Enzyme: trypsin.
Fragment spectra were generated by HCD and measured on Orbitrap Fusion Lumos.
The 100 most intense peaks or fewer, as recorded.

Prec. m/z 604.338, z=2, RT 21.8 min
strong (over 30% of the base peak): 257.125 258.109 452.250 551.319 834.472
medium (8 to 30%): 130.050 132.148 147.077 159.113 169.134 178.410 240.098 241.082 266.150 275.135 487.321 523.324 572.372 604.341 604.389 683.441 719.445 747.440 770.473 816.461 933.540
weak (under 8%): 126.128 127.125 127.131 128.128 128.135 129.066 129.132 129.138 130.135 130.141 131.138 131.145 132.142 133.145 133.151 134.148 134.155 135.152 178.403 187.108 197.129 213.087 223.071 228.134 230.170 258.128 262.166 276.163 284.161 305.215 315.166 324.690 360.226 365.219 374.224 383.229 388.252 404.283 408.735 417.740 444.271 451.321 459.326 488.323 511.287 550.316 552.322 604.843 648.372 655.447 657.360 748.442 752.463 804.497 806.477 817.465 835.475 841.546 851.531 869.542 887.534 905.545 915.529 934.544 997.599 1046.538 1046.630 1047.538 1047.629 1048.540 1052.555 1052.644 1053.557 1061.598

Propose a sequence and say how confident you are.
- (tmtpro)-M(ox)VPVSVQQ [99%]

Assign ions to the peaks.
126.128 -> reporter ion | 127.125 -> reporter ion | 127.131 -> reporter ion | 128.128 -> reporter ion | 128.135 -> reporter ion | 129.066 -> y1-H2O | 129.132 -> reporter ion | 129.138 -> reporter ion | 130.135 -> reporter ion | 130.141 -> reporter ion | 131.138 -> reporter ion | 131.145 -> reporter ion | 132.142 -> reporter ion | 132.148 -> reporter ion | 133.145 -> reporter ion | 133.151 -> reporter ion | 134.148 -> reporter ion | 134.155 -> reporter ion | 135.152 -> reporter ion | 147.077 -> y1 | 159.113 -> int VS-CO | 169.134 -> int VP-CO | 187.108 -> int VS | 197.129 -> int VP | 228.134 -> int VQ | 257.125 -> y2-H2O | 258.109 -> y2-NH3 | 258.128 -> y2-H2O iso1 | 266.150 -> int PVS-H2O | 275.135 -> y2 | 284.161 -> int PVS | 305.215 -> cleaved tag | 315.166 -> int SVQ | 383.229 -> int VPVS | 452.250 -> b1 | 487.321 -> b2-CH4SO | 488.323 -> b2-CH4SO iso1 | 511.287 -> int PVSVQ | 523.324 -> a2 | 551.319 -> b2 | 552.322 -> b2 iso1 | 604.341 -> parent^2 | 604.843 -> parent^2 iso1 | 648.372 -> b3 | 657.360 -> y6 | 683.441 -> b4-CH4SO | 719.445 -> a4 | 747.440 -> b4 | 748.442 -> b4 iso1 | 770.473 -> b5-CH4SO | 806.477 -> a5 | 816.461 -> b5-H2O | 817.465 -> b5-H2O iso1 | 834.472 -> b5 | 835.475 -> b5 iso1 | 869.542 -> b6-CH4SO | 905.545 -> a6 | 915.529 -> b6-H2O | 933.540 -> b6 | 934.544 -> b6 iso1 | 997.599 -> b7-CH4SO | 1061.598 -> b7

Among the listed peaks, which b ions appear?
b1, b2, b3, b4, b5, b6 and b7.